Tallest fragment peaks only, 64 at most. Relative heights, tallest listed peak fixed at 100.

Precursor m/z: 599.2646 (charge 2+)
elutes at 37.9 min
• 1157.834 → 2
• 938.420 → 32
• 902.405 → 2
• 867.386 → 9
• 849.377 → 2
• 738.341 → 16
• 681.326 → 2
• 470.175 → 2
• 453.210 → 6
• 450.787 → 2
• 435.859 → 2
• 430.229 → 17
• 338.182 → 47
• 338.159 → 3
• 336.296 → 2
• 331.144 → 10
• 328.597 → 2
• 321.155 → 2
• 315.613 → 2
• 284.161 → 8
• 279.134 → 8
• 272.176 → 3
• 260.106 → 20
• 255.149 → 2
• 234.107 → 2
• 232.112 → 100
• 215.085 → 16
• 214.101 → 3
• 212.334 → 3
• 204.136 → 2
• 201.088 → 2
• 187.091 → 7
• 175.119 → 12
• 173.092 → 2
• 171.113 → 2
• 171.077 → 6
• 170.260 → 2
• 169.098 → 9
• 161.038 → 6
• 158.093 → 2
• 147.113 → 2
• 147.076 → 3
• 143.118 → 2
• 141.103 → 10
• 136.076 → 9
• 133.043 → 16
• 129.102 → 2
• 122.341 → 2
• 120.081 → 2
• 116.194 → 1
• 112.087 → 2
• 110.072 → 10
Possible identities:
* C(+57.02)VAEGLDDYR: 0.99
PTMs: carbamidomethylation on C1
Calculated mass: 1196.5132 Da
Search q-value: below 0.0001
Protein: Laminin subunit alpha-2 (LAMA2, P24043)
Taxon: Homo sapiens
Termini: one end was not made by the enzyme
Order taken from the database: C1-V2, L6-D7
Ions assigned:
112.087 Imm-R-NH3
133.043 a1
136.076 Imm-Y
143.118 internal VA-CO
158.093 y1-NH3
171.113 internal VA
173.092 internal AE-CO
175.119 y1
201.088 internal AE
232.112 a2
260.106 b2
321.155 y2-NH3
331.144 b3
338.182 y2
453.210 y3
681.326 y5
738.341 y6
849.377 y7-H2O
867.386 y7
938.420 y8

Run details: Sample species: Homo sapiens. Sample details: material: brain microvessels; extract: tryptic peptides (FASP). The digest was prepared with trypsin. The mass spectrometer used was Q Exactive HF, with HCD as the fragmentation method.